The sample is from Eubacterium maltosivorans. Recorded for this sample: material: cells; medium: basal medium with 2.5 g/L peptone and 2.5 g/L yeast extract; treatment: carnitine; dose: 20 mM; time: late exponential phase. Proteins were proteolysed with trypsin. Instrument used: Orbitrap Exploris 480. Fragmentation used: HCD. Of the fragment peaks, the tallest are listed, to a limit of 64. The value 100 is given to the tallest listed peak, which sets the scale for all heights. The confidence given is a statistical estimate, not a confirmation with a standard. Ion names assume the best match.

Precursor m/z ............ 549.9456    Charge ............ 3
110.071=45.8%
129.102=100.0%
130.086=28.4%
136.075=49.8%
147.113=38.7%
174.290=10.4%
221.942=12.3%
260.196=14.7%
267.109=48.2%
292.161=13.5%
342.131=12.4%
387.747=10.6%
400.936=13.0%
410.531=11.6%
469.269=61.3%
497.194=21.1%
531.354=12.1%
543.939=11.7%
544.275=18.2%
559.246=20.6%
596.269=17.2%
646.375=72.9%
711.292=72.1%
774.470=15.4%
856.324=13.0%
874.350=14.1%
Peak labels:
  147.113 y1
  260.196 y2
  531.354 y5
  646.375 y6
  774.470 y7
  387.747 y7 2+
  469.269 y8 2+
  267.109 b2
  497.194 b4
  596.269 b5
  711.292 b6
  874.350 b7
  559.246 b9 2+
  129.102 y1-H2O
  130.086 y1-NH3
  543.939 prec-H2O 3+
  544.275 prec-NH3 3+
  110.071 immonium H
  136.075 immonium Y
Possible sequences: {"HETEVDYKDVATLK": "99%"}
Modifications: none; Calculated mass: 1646.8152 Da; Mass error: -0.1 ppm; Bonds covered: 9 of 13; Protein: Small ribosomal subunit protein bS18 (rpsR, A0A4P9C9Q1); Position in protein: 18-31; Organism: Eubacterium maltosivorans